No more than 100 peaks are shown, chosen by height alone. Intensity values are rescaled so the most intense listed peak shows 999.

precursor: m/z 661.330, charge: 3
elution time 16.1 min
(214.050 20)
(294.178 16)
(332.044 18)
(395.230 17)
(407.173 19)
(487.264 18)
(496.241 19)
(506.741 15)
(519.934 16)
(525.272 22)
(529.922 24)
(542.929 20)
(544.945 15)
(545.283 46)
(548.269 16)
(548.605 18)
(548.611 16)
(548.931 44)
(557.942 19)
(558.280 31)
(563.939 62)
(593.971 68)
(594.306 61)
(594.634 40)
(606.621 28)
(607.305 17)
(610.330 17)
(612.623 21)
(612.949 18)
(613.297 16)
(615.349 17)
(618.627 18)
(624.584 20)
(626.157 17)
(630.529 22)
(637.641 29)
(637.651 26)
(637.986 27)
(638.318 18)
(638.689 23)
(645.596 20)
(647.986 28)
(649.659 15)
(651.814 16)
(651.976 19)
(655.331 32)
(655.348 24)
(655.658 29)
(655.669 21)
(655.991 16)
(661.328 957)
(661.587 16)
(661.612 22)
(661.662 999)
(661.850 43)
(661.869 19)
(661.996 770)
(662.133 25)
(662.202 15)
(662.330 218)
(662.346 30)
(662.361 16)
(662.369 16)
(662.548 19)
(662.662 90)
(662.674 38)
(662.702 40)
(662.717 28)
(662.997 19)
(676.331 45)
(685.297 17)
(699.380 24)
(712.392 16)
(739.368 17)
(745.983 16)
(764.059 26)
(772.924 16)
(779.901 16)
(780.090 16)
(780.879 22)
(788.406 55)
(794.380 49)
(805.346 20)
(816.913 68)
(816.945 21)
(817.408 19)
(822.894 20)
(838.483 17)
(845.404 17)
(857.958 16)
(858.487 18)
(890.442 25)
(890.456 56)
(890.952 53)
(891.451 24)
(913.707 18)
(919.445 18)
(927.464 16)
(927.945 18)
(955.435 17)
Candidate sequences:
  AMFGPKGFGRGGAESHTFK 0.90
Formula: C89H132N26O24S | Calculated monoisotopic mass: 1980.9629 Da | Share of listed intensity explained: 68% | Backbone bonds with an ion: 8 of 18 | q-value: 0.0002 | Stretches of unproven order: P5-G9, G11-H16, F18-K19
Identified fragments: 294.178 is y2; 395.230 is y3; 407.173 is b4; 525.272 is b10(2+); 544.945 is y16(3+); 545.283 is y10(2+); 593.971 is y17(3+); 594.306 is y17(3+) iso1; 637.651 is y18(3+); 637.986 is y18(3+) iso1; 638.318 is y18(3+) iso2; 655.331 is parent-18(3+); 655.669 is parent-18(3+) iso1; 661.328 is parent(3+); 661.662 is parent(3+) iso1; 661.996 is parent(3+) iso2; 662.330 is parent(3+) iso3; 779.901 is y15-17(2+); 788.406 is y15(2+); 794.380 is b16(2+); 816.913 is y16(2+); 817.408 is y16(2+) iso1; 890.456 is y17(2+); 890.952 is y17(2+) iso1; 891.451 is y17(2+) iso2

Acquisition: Species sampled: Mus musculus. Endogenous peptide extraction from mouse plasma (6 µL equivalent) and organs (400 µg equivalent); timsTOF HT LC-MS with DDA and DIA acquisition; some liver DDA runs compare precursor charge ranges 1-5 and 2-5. Sample conditions: material: pancreas; extract: endogenous peptide extract. Sample preparation did not include digestion with a protease. Measurements were performed with timsTOF HT as the instrument.